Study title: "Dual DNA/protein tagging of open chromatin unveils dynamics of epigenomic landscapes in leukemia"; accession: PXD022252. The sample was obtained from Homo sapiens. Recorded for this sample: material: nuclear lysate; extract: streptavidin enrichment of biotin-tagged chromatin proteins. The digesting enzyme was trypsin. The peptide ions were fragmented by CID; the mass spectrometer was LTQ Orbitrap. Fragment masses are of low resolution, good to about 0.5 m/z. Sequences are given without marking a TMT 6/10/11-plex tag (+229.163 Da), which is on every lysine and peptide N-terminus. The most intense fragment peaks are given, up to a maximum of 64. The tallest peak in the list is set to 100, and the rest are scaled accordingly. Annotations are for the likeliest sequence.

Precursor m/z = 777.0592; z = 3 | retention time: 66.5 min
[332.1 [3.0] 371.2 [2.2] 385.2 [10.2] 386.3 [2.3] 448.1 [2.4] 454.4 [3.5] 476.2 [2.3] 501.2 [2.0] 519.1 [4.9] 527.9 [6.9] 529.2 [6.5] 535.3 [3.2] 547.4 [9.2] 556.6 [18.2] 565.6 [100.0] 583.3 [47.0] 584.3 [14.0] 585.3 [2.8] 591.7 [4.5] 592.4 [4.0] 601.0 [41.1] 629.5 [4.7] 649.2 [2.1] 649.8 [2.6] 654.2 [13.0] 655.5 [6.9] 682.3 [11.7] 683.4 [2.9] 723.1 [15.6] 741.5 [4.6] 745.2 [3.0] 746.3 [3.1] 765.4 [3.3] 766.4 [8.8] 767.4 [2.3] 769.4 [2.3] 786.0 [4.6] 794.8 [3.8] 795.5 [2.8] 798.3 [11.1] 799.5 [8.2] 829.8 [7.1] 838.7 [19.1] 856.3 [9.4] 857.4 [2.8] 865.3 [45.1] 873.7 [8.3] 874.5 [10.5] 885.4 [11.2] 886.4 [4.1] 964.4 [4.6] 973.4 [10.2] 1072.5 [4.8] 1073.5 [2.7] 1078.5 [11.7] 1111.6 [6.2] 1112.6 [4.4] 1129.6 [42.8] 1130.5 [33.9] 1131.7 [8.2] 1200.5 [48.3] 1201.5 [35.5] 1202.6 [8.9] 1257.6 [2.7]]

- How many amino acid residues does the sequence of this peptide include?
  Residues: 21.

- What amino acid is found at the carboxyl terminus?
  Residue: arginine (R).

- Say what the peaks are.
  385.2	y3 +PLR
583.3	y5 +PT
798.3	y8 +GSA
885.4	y9 +S
1129.6	y11 +PF
565.6	y11²⁺
1257.6	y13 +GA
535.3	b3 +ASF
682.3	b4 +F
769.4	b5 +S
856.3	b6 +S
1072.5	b8 +SE
723.1	b12²⁺
766.4	b13²⁺ +S
794.8	b14²⁺ +G
838.7	b15²⁺ +S
873.7	b16²⁺ +A
973.4	b18²⁺ +PT
601.0	y12²⁺ or b10²⁺
654.2	y6 or a4
1200.5	b10 or y12
386.3	y3 13C
584.3	y5 13C
683.4	b4 13C
857.4	b6 13C
886.4	y9 13C
1073.5	b8 13C
1130.5	y11 13C

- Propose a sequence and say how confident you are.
  ASFFSSSEGAPFSGSAPTPLR 0.99

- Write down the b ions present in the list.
  b3, b4, b5, b6, b8, b12, b13, b14, b15, b16 and b18.